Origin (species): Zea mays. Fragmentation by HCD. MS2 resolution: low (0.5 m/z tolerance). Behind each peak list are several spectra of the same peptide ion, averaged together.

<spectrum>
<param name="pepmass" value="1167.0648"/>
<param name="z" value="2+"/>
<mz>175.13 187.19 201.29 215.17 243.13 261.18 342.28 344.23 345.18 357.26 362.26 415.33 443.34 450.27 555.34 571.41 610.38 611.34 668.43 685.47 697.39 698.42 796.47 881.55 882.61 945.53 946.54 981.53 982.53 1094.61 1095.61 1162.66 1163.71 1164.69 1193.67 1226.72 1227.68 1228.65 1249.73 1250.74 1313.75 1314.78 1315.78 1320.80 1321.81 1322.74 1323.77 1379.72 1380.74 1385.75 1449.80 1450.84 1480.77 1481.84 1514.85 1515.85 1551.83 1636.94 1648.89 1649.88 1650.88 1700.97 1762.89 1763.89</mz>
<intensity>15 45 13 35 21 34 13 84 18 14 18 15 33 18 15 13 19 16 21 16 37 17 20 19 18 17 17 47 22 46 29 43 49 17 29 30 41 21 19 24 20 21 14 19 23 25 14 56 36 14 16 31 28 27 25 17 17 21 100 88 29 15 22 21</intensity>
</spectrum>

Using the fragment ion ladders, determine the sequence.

A precursor at m/z 1167.0648 with charge 2+ means a neutral mass of 2332.115 Da.

Reading the y ions from the C-terminus, with water plus a proton (19.018) as the start:
y1 175.13: +156.11 = R
y(n) 450.27: +275.14 = a gap that fits F + K/Q, or K/Q + M(+15.99) (order open)
y(n) 610.38: +160.11 = a gap that fits C + G (order open)
y(n) 697.39: +87.01 = S
y(n) 796.47: +99.08 = V
y(n) 981.53: +185.06 = a gap that fits A + N, or G + K/Q (order open)
y(n) 1094.61: +113.08 = L/I
y(n) 1193.67: +99.06 = V
y(n) 1322.74: +129.07 = E
y(n) 1379.72: +56.98 = G
y(n) 1480.77: +101.05 = T
y(n) 1551.83: +71.06 = A
y(n) 1648.89: +97.06 = P
y(n) 1762.89: +114.00 = N
Beyond the last y ion, up to the whole peptide (MH+): 570.23 = a gap of unknown composition

Reading from the N-terminal end, the b series starts at a proton (1.007):
b2 215.17: +214.16 = a gap that fits D + V, or L/I + T (order open)
b3 344.23: +129.06 = E
b4 443.34: +99.11 = V
b5 571.41: +128.07 = K/Q
b6 685.47: +114.06 = N
b(n) 1636.94: +951.47 = a gap of unknown composition

Reading, N- to C-terminus: [214.16]EV(K/Q)NPATGEVL[185.06]VS[160.11][275.14]R (unresolved stretches are given as masses). Leu and Ile weigh the same, so both are written L.

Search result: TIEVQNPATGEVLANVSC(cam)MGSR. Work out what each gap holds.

Gap 214.16 -> TI (214.132)
Gap 185.06 -> AN (185.080)
Gap 160.11 -> C(cam) (160.031)
Gap 275.14 -> MGS (275.094)
Its calculated mass is 2332.115 Da, and the precursor gives 2332.115.

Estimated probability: 99%
Peaks accounted for: {"175.13": "y1", "187.19": "a2", "215.17": "b2", "344.23": "b3", "415.33": "a4", "443.34": "b4", "450.27": "y4", "571.41": "b5", "610.38": "y5", "668.43": "b6-NH3", "685.47": "b6", "697.39": "y6", "698.42": "y6 isotope", "796.47": "y7", "981.53": "y9", "982.53": "y9 isotope", "1094.61": "y10", "1095.61": "y10 isotope", "1193.67": "y11", "1322.74": "y12", "1323.77": "y12 isotope", "1379.72": "y13", "1380.74": "y13 isotope", "1480.77": "y14", "1481.84": "y14 isotope", "1551.83": "y15", "1636.94": "b16", "1648.89": "y16", "1649.88": "y16 isotope", "1762.89": "y17", "1763.89": "y17 isotope"}